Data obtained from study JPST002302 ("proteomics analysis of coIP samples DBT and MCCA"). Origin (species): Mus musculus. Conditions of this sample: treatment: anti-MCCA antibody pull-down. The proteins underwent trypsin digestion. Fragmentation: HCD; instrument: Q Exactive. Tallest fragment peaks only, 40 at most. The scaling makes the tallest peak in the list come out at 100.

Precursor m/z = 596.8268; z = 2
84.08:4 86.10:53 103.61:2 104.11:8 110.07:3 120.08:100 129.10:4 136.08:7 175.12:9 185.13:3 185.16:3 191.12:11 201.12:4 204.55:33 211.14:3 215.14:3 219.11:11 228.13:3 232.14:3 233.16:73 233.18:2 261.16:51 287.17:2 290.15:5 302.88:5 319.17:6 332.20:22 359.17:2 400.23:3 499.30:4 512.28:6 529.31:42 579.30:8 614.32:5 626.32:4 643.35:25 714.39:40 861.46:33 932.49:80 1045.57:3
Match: FLAFANPLSGR, confident, 99%
Error: -0.8 ppm
Matched intensity: 85%
Bond coverage: 9 of 10
Annotated peaks: 86.10 [imm(L/I)], 120.08 [imm(F)], 175.12 [y1+], 185.13 [internal LA], 191.12 [internal AF-CO], 201.12 [internal LS], 211.14 [internal PL], 219.11 [internal AF], 232.14 [y2+], 233.16 [a2+], 261.16 [b2+], 290.15 [internal AFA], 319.17 [y3+], 332.20 [b3+], 512.28 [y5-NH3+], 529.31 [y5+], 626.32 [y6-NH3+], 643.35 [y6+], 714.39 [y7+], 861.46 [y8+], 932.49 [y9+], 1045.57 [y10+]